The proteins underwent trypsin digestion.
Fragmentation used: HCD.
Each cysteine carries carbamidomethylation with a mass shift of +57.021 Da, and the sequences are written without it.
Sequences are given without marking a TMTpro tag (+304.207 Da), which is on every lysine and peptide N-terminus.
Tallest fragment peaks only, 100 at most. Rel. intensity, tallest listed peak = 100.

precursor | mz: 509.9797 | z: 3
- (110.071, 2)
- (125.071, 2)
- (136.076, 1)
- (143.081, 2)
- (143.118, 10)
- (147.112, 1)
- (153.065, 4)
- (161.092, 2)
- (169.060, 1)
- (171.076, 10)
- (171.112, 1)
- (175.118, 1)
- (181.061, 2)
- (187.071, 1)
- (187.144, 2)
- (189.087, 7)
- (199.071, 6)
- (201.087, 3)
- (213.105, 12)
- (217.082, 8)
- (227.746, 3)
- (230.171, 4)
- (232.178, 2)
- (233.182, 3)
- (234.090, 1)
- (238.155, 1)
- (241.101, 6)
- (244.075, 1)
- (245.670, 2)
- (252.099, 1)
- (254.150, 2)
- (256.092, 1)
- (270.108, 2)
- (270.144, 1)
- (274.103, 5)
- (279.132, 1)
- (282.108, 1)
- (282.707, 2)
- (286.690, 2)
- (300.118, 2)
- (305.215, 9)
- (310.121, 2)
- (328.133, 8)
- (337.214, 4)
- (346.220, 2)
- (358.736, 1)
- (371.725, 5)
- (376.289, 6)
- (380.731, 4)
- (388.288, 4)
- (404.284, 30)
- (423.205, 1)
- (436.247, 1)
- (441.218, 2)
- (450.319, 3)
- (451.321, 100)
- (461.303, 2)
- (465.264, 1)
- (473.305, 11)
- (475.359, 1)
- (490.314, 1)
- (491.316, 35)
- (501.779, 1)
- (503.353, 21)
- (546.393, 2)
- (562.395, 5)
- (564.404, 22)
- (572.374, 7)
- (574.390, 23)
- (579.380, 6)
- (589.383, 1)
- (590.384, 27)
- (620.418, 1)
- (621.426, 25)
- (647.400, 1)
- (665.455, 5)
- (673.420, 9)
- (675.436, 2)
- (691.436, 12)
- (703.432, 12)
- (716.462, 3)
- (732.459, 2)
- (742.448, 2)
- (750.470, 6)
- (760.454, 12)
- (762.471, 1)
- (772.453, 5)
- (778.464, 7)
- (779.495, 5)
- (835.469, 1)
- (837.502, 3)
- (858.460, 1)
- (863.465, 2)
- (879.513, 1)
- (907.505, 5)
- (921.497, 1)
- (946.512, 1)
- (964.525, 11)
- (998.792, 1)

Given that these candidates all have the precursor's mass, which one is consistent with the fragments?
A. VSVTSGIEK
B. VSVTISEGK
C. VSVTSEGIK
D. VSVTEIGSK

C.

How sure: very high
Peaks accounted for:
m/z 451.32: y1
m/z 491.32: b2
m/z 404.28: b1
m/z 590.38: b3
m/z 621.43: y3
m/z 564.40: y2
m/z 691.44: b4
m/z 760.45: b5-H2O
m/z 473.31: b2-H2O
m/z 964.53: b7
m/z 143.12: int. GI-CO
m/z 171.08: int. TS-H2O
m/z 673.42: b4-H2O
m/z 305.22: tag ion
m/z 217.08: int. SE
m/z 572.37: b3-H2O
m/z 778.46: b5
m/z 189.09: int. TS
m/z 199.07: int. SE-H2O
m/z 750.47: y4
m/z 376.29: a1
m/z 274.10: int. SEG
m/z 907.51: b6
m/z 837.50: y5
m/z 546.39: y2-H2O
m/z 161.09: int. TS-CO
m/z 282.71: y2^2
m/z 732.46: y4-H2O
m/z 879.51: a6
m/z 187.07: int. EG
m/z 946.51: b7-H2O
m/z 171.11: int. GI
m/z 169.06: int. EG-H2O
m/z 256.09: int. SEG-H2O